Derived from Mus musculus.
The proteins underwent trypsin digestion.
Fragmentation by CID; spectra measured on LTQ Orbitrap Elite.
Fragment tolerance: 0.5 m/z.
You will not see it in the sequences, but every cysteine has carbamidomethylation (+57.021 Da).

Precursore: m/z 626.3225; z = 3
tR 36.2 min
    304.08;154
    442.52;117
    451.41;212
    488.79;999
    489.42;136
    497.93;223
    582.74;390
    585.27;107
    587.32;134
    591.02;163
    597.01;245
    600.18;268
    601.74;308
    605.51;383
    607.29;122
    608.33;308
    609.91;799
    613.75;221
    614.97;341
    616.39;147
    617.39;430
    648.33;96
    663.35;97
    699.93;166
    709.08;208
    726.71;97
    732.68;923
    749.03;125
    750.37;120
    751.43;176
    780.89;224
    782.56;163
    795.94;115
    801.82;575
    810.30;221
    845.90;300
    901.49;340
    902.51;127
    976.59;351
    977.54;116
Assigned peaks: 750.37 = y6 | 976.59 = y8 +PE | 488.79 = y8++ | 901.49 = b8 | 451.41 = b8++ | 801.82 = b14++ | 902.51 = b8 iso1 | 977.54 = y8 iso1
Best hit: SKKVEEAEPEEFVVEK
Conf.: 0.30
Measured neutral mass: 1875.946 Da